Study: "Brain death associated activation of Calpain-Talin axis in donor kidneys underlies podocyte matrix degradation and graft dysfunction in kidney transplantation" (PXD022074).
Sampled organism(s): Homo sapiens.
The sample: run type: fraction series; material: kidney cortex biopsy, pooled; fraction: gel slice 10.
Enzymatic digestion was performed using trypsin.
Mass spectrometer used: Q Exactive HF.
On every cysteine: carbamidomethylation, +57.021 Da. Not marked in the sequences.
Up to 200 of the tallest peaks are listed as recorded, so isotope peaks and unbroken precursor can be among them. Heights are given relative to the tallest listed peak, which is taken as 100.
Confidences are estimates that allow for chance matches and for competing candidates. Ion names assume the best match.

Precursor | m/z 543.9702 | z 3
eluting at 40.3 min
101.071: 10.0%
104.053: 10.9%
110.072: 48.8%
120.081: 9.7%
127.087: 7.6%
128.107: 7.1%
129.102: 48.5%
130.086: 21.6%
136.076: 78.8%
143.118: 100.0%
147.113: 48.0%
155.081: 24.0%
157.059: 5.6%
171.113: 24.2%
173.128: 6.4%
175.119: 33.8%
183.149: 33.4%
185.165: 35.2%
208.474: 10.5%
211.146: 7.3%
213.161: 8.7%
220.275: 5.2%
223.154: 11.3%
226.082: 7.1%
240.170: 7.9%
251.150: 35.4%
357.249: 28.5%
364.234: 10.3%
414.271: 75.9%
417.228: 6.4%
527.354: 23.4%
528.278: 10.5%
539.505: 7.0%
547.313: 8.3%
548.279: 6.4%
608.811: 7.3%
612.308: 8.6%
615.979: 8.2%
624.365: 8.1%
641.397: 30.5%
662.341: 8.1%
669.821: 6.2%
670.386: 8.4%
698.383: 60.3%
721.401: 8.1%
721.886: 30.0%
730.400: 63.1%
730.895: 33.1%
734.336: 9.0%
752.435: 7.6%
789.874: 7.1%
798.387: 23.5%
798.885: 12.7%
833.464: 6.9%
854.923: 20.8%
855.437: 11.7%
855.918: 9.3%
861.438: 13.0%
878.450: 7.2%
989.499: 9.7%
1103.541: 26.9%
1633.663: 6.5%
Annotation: 147.113 -> y1, 357.249 -> y3, 414.271 -> y4, 527.354 -> y5, 641.397 -> y6, 730.400 -> y12^2, 171.113 -> b2, 698.383 -> b6, 861.438 -> b7, 989.499 -> b8, 1103.541 -> b9, 608.811 -> b10^2, 129.102 -> y1-H2O, 130.086 -> y1-NH3, 624.365 -> y6-NH3, 752.435 -> y7-NH3, 721.401 -> y12-H2O^2, 721.886 -> y12-NH3^2, 143.118 -> a2, 670.386 -> a6, 127.087 -> internal GP-CO, 155.081 -> internal GP, 185.165 -> internal VI-CO, 213.161 -> internal VI, 528.278 -> internal IREE, 101.071 -> imm Q, 136.076 -> imm Y
Possible identities:
#1 AVIREEYQNLGPIK (near certain, 99%)
Monoisotopic mass: 1628.8886 Da
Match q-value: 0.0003
From protein: Na(+)/dicarboxylate cotransporter 3 (SLC13A3, Q8WWT9)
Position in protein: 326-339
Protein's organism: Homo sapiens
Neutral mass: 1628.889 Da
Order taken from the database: A1-V2, I3-E6, P12-I13